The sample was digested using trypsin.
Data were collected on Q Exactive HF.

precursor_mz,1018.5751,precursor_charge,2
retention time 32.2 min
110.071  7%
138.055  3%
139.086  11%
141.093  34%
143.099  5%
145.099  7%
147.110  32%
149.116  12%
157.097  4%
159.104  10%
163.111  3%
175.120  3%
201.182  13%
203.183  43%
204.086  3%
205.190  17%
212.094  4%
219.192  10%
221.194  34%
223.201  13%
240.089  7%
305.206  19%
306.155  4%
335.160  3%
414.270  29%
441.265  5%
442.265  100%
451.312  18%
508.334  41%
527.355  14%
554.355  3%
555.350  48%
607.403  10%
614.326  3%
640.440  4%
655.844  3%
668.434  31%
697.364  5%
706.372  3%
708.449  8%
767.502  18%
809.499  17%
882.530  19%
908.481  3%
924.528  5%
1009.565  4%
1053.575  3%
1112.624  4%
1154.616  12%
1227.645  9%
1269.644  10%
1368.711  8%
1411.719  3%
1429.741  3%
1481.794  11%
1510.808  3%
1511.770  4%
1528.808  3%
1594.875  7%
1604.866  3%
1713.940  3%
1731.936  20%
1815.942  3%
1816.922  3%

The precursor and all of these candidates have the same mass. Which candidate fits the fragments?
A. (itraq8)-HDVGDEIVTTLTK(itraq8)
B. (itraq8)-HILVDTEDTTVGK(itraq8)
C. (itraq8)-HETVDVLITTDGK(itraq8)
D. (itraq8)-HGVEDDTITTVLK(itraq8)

Answer B: (itraq8)-HILVDTEDTTVGK(itraq8). Matched ions (b and y): 3 for A, 22 for B, 5 for C and 3 for D.

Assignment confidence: confident, 99%
Fragment ions: [(451.312, "y1"), (508.334, "y2"), (607.403, "y3"), (708.449, "y4"), (809.499, "y5"), (924.528, "y6"), (1053.575, "y7"), (1154.616, "y8"), (1269.644, "y9"), (1368.711, "y10"), (1481.794, "y11"), (1594.875, "y12"), (442.265, "b1"), (555.350, "b2"), (668.434, "b3"), (767.502, "b4"), (882.530, "b5"), (1112.624, "b7"), (1227.645, "b8"), (614.326, "b8(2+)"), (1429.741, "b10"), (1528.808, "b11"), (655.844, "b9-18(2+)"), (1411.719, "b10-18"), (706.372, "b10-18(2+)"), (1510.808, "b11-18"), (414.270, "a1"), (527.355, "a2"), (640.440, "a3"), (1009.565, "prec-18(2+)"), (157.097, "internal VG"), (441.265, "internal ILVD"), (110.071, "imm. H")]